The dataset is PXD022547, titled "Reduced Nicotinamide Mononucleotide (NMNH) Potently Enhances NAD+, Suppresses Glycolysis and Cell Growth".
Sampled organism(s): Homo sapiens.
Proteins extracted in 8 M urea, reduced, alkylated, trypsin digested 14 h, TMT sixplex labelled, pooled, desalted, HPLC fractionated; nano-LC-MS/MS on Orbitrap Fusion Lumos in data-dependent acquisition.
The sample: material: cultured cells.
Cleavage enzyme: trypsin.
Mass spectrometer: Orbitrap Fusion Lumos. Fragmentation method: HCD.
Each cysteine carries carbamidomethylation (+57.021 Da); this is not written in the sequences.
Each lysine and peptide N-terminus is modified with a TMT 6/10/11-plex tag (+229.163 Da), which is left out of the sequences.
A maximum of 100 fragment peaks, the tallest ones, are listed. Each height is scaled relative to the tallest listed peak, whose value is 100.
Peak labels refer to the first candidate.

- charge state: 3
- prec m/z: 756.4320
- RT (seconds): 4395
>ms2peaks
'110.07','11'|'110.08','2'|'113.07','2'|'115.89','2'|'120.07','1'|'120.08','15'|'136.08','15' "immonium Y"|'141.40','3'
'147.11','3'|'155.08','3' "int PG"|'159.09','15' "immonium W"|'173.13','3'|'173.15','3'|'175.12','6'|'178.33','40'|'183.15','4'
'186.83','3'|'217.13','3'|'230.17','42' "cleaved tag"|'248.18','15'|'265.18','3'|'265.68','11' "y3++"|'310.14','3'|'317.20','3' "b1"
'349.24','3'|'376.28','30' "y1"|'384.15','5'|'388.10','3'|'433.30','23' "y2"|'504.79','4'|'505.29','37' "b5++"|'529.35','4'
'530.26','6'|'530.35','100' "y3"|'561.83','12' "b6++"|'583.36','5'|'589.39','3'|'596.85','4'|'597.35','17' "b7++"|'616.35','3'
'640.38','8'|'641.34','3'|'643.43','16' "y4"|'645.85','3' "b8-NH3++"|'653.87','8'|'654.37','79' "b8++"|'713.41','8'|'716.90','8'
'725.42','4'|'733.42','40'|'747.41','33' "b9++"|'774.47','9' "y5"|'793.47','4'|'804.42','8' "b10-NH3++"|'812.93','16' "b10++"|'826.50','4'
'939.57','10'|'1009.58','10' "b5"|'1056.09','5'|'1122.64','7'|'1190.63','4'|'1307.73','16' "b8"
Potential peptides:
1) SKYGDLANWMIPGK: 99%
Theoretical neutral mass: 2266.2752 Da; Share of listed intensity explained: 65%; Bonds covered: 10 of 13; Observed mass: 2266.274 Da; Peptide ends: one end was not made by the enzyme